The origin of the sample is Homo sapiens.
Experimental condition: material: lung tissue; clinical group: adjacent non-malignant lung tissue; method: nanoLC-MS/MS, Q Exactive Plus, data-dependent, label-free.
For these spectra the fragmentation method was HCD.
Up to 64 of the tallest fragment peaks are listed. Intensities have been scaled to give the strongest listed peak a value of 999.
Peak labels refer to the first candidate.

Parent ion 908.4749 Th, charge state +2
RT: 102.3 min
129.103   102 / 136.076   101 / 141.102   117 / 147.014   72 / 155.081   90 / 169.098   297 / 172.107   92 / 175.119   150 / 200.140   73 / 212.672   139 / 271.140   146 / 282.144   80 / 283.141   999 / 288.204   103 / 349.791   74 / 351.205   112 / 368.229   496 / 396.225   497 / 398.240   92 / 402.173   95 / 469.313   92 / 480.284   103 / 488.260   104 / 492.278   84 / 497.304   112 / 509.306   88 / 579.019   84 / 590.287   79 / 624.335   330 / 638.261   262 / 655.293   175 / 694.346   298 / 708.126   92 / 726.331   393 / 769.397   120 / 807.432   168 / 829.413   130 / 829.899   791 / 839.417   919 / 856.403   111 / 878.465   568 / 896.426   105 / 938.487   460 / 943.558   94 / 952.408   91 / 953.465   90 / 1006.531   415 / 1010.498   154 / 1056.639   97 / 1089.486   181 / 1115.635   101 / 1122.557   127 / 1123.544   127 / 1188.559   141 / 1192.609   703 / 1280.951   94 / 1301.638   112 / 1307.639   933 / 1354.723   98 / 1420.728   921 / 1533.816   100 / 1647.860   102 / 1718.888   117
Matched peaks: y1 (175.119); y2 (288.204); y5 (694.346); y6 (807.432); y7 (878.465); y8 (1006.531); y9 (1192.609); y10 (1307.639); y11 (1420.728); y12 (1533.816); y13 (1647.860); y14 (1718.888); b2 (169.098); b3 (283.141); b4 (396.225); b5 (509.306); b6 (624.335); b8 (938.487); b5-NH3 (492.278); a2 (141.102); a4 (368.229); imm. Y (136.076)
First choice: PANILDWQALNYEIR - confident, 99%
Formula: C83H126N22O24
Backbone bonds with an ion: 12 of 14
Protein: Serum amyloid P-component (APCS, P02743)
Location: 198-212
Observed mass: 1814.935 Da
Stretches of unproven order: N11-E13